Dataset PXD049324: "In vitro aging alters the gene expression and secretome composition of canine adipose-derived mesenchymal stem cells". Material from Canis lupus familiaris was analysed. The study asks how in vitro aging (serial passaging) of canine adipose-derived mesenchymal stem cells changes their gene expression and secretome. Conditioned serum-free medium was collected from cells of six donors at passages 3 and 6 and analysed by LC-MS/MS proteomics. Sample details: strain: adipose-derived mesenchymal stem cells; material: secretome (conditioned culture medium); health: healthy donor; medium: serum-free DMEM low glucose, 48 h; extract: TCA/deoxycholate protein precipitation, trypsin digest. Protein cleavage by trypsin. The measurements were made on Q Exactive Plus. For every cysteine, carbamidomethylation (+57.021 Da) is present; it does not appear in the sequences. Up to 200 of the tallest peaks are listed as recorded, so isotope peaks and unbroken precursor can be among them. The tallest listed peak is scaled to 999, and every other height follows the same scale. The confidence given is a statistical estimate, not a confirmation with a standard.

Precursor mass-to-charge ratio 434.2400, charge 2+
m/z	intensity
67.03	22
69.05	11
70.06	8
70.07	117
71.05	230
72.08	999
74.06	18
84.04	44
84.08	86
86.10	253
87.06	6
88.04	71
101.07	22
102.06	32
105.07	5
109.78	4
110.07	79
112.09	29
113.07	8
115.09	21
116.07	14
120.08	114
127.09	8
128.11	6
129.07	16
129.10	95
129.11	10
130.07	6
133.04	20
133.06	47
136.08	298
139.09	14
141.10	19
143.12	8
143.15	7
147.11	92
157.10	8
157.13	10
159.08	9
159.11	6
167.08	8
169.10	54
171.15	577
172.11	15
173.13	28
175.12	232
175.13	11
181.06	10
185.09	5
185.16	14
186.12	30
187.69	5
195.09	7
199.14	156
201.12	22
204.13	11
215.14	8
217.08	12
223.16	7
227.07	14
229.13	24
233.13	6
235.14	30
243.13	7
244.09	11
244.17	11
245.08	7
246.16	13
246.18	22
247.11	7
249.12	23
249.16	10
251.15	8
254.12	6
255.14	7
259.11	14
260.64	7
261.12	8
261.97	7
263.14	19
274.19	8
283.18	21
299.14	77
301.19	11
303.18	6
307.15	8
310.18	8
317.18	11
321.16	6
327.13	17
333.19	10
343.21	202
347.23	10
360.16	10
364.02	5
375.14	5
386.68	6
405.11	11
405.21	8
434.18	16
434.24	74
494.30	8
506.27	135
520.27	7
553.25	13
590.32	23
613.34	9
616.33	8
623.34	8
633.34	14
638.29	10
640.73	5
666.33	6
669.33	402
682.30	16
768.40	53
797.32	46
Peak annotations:
175.12	y1+
246.16	y2+
343.21	y3+
506.27	y4+
669.33	y5+
768.40	y6+
199.14	b2+
229.13	y2-NH3+
171.15	a2+
434.24	p++
141.10	PA-CO internal
169.10	PA internal
233.13	YP-CO internal
235.14	VY-CO internal
261.12	YP internal
263.14	VY internal
299.14	YY-CO internal
327.13	YY internal
70.07	immonium P
72.08	immonium V
112.09	immonium R-NH3
129.11	immonium R
136.08	immonium Y
Candidate: VVYYPAR - 99%
Mods: none
Precursor neutral mass: 866.465 Da
Residues the ladder does not order: none